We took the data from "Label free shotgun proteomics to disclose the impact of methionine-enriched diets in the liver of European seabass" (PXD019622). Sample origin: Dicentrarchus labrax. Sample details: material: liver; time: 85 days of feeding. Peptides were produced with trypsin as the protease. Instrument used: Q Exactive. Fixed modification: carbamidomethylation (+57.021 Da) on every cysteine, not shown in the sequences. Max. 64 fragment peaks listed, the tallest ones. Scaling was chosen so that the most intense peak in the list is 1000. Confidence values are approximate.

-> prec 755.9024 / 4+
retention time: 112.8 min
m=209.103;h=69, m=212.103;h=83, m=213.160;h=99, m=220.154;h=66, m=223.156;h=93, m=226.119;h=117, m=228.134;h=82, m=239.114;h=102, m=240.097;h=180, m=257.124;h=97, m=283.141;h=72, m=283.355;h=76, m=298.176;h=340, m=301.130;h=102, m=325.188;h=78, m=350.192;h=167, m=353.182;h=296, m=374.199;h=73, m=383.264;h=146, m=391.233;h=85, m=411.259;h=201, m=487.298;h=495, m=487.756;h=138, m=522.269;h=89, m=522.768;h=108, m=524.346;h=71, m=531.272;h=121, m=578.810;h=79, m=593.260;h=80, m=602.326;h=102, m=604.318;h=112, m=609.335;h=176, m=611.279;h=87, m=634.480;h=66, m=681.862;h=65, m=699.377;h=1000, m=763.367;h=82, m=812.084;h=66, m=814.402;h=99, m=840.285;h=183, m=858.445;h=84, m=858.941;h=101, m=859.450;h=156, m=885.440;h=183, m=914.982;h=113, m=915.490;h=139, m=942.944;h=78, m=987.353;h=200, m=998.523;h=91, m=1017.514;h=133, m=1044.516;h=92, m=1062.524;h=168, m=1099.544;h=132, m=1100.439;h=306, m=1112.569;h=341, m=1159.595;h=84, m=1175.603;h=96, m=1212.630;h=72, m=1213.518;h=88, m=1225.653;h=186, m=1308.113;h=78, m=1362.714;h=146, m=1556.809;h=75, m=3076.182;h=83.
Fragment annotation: 487.298 [y5]; 602.326 [y6]; 699.377 [y7]; 350.192 [y7 2+]; 814.402 [y8]; 885.440 [y9]; 998.523 [y10]; 1112.569 [y11]; 1225.653 [y12]; 858.445 [y17 2+]; 914.982 [y18 2+]; 257.124 [b2]; 604.318 [y12-H2O 2+]; 239.114 [b2-H2O]; 240.097 [b2-NH3]; 353.182 [b3-NH3]; 609.335 [b6-H2O]; 487.756 [b9-H2O 2+]; 1062.524 [b10-NH3]; 531.272 [b10-H2O 2+]; 1175.603 [b11-NH3]; 209.103 [internal AH]; 213.160 [internal LV]; 226.119 [internal PQ]; 228.134 [internal IN]; 283.141 [internal GPQ]; 858.941 [y17 2+ isotope]; 859.450 [y17 2+ 2nd isotope]; 915.490 [y18 2+ isotope]
Sequence: QQLVSAHLDSLLGPQAHINLADPDGALAR 0.90
Molecular formula: C131H214N40O42 | Calculated mass: 3019.5839 Da | Explained intensity: 57% | Bond coverage: 11 of 28 | Taxon: Dicentrarchus labrax | Measured neutral mass: 3019.580 Da